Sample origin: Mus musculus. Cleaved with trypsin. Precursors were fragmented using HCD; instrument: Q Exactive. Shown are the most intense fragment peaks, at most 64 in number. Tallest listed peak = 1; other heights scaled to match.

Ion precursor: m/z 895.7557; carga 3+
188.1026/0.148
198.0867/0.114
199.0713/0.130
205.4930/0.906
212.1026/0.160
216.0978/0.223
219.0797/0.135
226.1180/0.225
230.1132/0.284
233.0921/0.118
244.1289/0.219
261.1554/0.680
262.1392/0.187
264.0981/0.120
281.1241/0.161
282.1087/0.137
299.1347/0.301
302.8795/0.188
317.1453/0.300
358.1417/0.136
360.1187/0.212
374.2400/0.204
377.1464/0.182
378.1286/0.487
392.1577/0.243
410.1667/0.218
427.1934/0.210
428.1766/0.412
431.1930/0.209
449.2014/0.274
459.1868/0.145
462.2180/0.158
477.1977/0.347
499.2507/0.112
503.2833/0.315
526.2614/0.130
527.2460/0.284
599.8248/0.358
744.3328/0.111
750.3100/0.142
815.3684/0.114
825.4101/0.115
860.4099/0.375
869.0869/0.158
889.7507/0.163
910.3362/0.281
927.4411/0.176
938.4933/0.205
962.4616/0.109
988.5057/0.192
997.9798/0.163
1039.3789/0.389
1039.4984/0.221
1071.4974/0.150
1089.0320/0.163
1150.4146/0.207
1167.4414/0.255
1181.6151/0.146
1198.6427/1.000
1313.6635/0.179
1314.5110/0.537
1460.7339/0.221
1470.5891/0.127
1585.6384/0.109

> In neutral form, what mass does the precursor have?
It is 2684.245 Da, since (m/z − 1.00728) × 3 gives that value.

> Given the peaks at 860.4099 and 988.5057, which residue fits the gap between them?
It works out to 128.0958, which fits lysine (K) (residue mass 128.0950).

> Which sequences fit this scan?
- QSTQVM(+15.99)AASM(+15.99)SAFDPLKNQDEINK [99%]

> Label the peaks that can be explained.
a2 (188.1026) | b2-18 (198.0867) | b2-17 (199.0713) | int(TQ-18) (212.1026) | b2 (216.0978) | int(M(+15.99)A) (219.0797) | int(TQ) (230.1132) | y2-17 (244.1289) | y2 (261.1554) | b3-18 (299.1347) | b3 (317.1453) | y3 (374.2400) | int(M(+15.99)AAS) (377.1464) | b4-18 (427.1934) | b4-17 (428.1766) | int(AFDP) (431.1930) | y4 (503.2833) | b5-18 (526.2614) | b5-17 (527.2460) | y10^2 (599.8248) | b7-18 (744.3328) | b8-18 (815.3684) | y7 (860.4099) | prec-18^3 (889.7507) | y17^2 (962.4616) | y8 (988.5057) | y18^2 (997.9798) | y19-64^2 (1039.4984) | y19^2 (1071.4974) | y10-17 (1181.6151) | y10 (1198.6427) | y11 (1313.6635) | y12 (1460.7339) | b14-17 (1470.5891)

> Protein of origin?
TFG protein (Tfg, Q9Z1A1), residues 157 to 180.

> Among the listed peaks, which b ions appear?
b2 and b3.

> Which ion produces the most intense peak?
It is y10 at m/z 1198.6427: the last 10 residues (PLKNQDEINK), charge 1+.